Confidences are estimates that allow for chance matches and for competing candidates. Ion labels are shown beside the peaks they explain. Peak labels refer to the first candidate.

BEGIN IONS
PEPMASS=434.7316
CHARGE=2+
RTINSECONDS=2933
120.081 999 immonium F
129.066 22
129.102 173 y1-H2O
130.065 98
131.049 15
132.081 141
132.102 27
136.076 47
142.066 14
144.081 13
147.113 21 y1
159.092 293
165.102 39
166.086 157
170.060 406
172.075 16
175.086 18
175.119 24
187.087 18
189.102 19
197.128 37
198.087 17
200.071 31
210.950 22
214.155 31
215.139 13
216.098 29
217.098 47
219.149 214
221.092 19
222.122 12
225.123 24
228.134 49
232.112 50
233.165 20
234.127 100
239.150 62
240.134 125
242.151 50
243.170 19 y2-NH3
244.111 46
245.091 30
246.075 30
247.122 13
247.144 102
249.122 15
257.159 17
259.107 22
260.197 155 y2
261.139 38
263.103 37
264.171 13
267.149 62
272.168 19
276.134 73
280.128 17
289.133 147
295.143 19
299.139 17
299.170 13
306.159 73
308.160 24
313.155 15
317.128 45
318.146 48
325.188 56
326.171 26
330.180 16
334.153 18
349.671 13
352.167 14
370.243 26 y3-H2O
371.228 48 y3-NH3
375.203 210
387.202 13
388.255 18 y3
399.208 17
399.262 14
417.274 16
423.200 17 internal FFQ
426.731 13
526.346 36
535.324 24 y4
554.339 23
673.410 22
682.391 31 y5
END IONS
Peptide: DAFFQIK
ID confidence: 80%

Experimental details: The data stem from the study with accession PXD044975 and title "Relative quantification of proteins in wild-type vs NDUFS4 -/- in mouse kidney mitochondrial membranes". The sample derives from Mus musculus. Conditions of this sample: material: kidney mitochondrial membranes; genotype: wild type; health: healthy; time: age 4-5 weeks. Proteins were proteolysed with trypsin. Tandem mass spectra were obtained on Q Exactive HF by means of HCD fragmentation.